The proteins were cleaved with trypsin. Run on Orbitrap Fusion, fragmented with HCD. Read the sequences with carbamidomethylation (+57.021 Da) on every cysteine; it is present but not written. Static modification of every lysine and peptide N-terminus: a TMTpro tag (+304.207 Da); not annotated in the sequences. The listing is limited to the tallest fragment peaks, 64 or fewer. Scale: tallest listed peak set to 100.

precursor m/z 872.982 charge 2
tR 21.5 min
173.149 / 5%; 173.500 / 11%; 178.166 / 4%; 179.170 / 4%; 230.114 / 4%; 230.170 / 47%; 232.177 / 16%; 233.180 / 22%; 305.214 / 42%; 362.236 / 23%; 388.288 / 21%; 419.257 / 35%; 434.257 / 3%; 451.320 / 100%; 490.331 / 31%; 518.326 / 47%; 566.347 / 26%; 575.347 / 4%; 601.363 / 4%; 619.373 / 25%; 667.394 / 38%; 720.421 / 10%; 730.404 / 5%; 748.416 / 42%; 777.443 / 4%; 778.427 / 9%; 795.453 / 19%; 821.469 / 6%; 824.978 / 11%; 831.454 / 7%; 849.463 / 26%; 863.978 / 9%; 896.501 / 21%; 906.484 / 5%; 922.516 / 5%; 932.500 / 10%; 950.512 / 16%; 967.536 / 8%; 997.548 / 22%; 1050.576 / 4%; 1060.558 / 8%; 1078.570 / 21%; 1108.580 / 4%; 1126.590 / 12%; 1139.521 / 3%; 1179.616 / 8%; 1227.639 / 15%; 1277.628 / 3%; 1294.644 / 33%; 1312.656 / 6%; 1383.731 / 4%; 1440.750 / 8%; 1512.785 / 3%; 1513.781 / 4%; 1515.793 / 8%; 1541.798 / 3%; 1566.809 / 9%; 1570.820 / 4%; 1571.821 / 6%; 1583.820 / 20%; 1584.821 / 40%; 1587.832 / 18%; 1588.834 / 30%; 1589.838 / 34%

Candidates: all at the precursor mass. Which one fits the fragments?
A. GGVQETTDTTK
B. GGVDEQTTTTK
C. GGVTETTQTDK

C - GGVTETTQTDK. Matched b and y ions by option: 7 for A, 7 for B and 19 for C.

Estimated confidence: almost certain
Interpreted peaks: int. TQ at 230.114, intact tag at 305.214, b(1) at 362.236, b(2) at 419.257, y(1) at 451.320, a(3) at 490.331, b(3) at 518.326, y(2) at 566.347, b(4)-H2O at 601.363, b(4) at 619.373, y(3) at 667.394, a(5) at 720.421, b(5)-H2O at 730.404, b(5) at 748.416, y(4)-H2O at 777.443, y(4)-NH3 at 778.427, y(4) at 795.453, a(6) at 821.469, b(6)-H2O at 831.454, b(6) at 849.463, precursor-H2O++ at 863.978, y(5) at 896.501, a(7) at 922.516, b(7)-H2O at 932.500, b(7) at 950.512, y(6) at 997.548, a(8) at 1050.576, b(8)-H2O at 1060.558, b(8) at 1078.570, y(7)-H2O at 1108.580, y(7) at 1126.590, b(9) at 1179.616, y(8) at 1227.639, b(10)-NH3 at 1277.628, b(10) at 1294.644, y(10) at 1383.731